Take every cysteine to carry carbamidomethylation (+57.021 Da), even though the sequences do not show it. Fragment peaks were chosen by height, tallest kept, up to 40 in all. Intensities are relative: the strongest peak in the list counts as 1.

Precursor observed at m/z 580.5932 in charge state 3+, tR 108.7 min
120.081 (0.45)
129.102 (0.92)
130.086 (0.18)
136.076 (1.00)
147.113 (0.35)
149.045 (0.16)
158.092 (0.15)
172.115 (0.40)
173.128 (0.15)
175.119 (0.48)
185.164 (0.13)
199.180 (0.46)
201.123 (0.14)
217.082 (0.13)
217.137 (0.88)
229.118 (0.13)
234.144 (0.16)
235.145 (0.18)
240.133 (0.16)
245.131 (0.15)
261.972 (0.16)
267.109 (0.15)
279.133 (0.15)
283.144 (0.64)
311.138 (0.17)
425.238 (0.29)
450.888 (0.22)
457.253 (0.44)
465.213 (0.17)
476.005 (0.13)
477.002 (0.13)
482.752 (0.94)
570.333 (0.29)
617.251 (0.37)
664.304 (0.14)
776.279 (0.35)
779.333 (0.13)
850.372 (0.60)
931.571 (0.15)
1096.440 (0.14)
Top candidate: MIYVHELNCDGCTK (0.85)
Modified residues: only the fixed ones
Molecular formula: C72H114N20O24S3
Mass error: +5.8 ppm
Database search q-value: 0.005
From protein: Protein transport protein SEC23 (TRIADDRAFT_51161, B3SCN7)
Position in protein: 174-187
Observed mass: 1738.758 Da
Residues whose order the peaks leave open: M1-I2, Y3-V4, E6-D10, G11-T13
Annotation: 129.10: y1-H2O, 130.09: y1-NH3, 136.08: imm. Y, 147.11: y1, 217.14: a2, 245.13: b2, 465.21: y4, 617.25: y10++, 1096.44: y9

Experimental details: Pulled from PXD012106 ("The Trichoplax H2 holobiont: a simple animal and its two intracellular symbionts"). Species sampled: Trichoplax sp. H2. Experimental condition: material: whole animals. Digested with trypsin. Acquired on Q Exactive with HCD.